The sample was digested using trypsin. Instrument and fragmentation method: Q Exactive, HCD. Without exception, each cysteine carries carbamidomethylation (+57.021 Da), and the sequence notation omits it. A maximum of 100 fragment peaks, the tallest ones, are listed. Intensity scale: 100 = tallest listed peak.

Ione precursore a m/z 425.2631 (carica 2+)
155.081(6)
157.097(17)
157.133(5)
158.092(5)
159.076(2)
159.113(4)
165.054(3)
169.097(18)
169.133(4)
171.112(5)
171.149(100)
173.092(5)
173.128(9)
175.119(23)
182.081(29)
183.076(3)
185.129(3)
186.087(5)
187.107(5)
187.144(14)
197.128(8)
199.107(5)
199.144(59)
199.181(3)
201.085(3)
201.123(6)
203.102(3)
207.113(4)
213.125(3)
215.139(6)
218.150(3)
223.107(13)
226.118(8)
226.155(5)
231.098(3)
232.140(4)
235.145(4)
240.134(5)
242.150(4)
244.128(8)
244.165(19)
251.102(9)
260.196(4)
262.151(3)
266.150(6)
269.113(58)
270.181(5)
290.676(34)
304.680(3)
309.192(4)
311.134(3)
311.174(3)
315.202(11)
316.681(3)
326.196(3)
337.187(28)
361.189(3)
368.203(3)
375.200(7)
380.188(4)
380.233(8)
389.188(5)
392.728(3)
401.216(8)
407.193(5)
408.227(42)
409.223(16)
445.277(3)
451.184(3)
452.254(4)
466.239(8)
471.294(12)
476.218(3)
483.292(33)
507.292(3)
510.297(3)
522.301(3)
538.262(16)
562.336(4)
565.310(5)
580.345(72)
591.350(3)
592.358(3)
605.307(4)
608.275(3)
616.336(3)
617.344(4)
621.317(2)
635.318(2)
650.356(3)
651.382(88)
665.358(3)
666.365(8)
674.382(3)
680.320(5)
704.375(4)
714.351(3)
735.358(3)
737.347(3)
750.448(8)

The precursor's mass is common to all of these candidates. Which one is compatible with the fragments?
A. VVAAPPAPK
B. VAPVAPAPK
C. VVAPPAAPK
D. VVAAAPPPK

Candidate C: VVAPPAAPK.

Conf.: very high, 99%
Fragment ions: 244.165 = y(2), 315.202 = y(3), 483.292 = y(5), 242.150 = y(5)²⁺, 580.345 = y(6), 290.676 = y(6)²⁺, 651.382 = y(7), 326.196 = y(7)²⁺, 750.448 = y(8), 199.144 = b(2), 270.181 = b(3), 226.155 = y(2)-H2O, 171.149 = a(2), 169.097 = int AP, 171.112 = int VA, 240.134 = int PAA, 266.150 = int APP, 337.187 = int APPA